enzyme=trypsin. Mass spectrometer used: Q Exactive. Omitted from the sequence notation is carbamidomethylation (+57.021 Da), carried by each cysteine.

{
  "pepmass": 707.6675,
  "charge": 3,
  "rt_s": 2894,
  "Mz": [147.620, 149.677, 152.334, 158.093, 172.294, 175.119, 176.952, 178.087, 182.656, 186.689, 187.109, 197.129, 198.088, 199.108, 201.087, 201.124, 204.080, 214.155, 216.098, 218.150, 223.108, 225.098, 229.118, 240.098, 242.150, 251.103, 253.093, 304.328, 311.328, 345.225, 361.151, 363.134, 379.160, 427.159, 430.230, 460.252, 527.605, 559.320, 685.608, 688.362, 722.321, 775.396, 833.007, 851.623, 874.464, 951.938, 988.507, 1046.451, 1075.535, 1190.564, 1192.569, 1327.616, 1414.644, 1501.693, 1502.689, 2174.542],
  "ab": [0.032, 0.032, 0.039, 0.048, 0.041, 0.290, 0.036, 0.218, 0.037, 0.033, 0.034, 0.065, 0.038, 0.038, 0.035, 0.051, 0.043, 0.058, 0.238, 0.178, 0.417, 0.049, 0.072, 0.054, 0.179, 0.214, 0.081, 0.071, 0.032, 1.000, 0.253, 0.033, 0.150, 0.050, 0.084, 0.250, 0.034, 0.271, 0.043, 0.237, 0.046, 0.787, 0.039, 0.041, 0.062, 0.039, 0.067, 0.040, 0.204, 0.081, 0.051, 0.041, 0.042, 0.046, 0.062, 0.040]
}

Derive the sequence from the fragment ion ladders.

For the precursor at m/z 707.6675 in charge state 3+, the neutral mass is 2119.981 Da.

y series, reading in from the C-terminus, initial value water plus a proton (19.018):
y1 175.119: +156.101 = R
y3 345.225: +170.106 = maybe A + V, or G + L/I; order not shown
y4 460.252: +115.027 = D
y5 559.320: +99.068 = V
y6 688.362: +129.042 = E
y7 775.396: +87.034 = S
y8 874.464: +99.068 = V
y9 988.507: +114.043 = N
y10 1075.535: +87.028 = S
y11 1190.564: +115.029 = D
y12 1327.616: +137.052 = H
y13 1414.644: +87.028 = S
y14 1501.693: +87.049 = S
Last y ion to whole peptide (MH+): 619.29 = a gap that this step does not resolve

The b series goes from the N-terminus, and its starting value is a proton (1.007):
b2 251.103: +250.096 = maybe S + Y; order not shown
b3 379.160: +128.057 = Q
b(n) 1046.451: +667.291 = a gap that this step does not resolve

b 379.160 plus y 1501.693 differs from the neutral mass plus two protons by 241.14 = maybe L/I + Q; order not shown

So far the sequence reads [gap 250.096]Q[gap 241.14]SSHDSNVSEVD[gap 170.106]R, with masses in place of the unread parts.

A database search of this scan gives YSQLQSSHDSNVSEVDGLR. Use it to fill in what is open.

YS weighs 250.095, for the gap of 250.096.
LQ weighs 241.143, for the gap of 241.14.
GL weighs 170.106, for the gap of 170.106.
The whole peptide comes to 2119.977 Da, against 2119.981 measured.

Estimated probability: 99%
Fragment assignments: y1-NH3+ (158.093), y1+ (175.119), VS internal (187.109), SQ-H2O internal (198.088), EV-CO internal (201.124), QL-CO internal (214.155), SQ internal (216.098), a2+ (223.108), SH internal (225.098), EV internal (229.118), QL internal (242.150), b2+ (251.103), HD internal (253.093), y3+ (345.225), b3-H2O+ (361.151), b3+ (379.160), SSHD internal (427.159), y4+ (460.252), y5+ (559.320), y6+ (688.362), y7+ (775.396), y8+ (874.464), y9+ (988.507), b9+ (1046.451), y10+ (1075.535), y11+ (1190.564), y12+ (1327.616), y13+ (1414.644), y14+ (1501.693), y14+ 13C (1502.689)